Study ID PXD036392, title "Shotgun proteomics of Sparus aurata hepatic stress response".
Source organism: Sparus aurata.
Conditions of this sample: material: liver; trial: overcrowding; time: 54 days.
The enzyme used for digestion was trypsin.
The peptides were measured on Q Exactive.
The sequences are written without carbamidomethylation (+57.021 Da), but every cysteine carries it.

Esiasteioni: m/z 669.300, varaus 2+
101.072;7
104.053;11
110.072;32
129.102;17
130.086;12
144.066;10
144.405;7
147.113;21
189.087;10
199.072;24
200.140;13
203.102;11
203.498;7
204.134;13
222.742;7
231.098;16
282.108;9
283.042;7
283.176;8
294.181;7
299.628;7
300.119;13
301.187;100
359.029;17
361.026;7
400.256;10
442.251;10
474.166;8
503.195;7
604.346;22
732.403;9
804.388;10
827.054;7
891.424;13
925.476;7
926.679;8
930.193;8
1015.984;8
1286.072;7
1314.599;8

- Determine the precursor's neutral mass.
  1336.585 Da, obtained as 2 × (m/z − 1.00728).

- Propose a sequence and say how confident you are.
  DTTESGSEMVPGK [99%]

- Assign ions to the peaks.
  104.05 = imm(M); 129.10 = y1-H2O; 130.09 = y1-NH3; 147.11 = y1; 189.09 = a2; 199.07 = b2-H2O; 203.10 = internal TT; 204.13 = y2; 231.10 = internal TE; 283.18 = y3-H2O; 300.12 = b3-H2O; 301.19 = y3; 400.26 = y4; 804.39 = y8; 891.42 = y9

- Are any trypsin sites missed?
  No missed cleavages.

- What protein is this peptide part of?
  Regulator of chromosome condensation 1 (RCC1, A0A671W5U6), residues 104 to 116.

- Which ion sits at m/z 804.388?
  m/z 804.388 corresponds to y8, i.e. the last 8 residues (GSEMVPGK), charge 1+.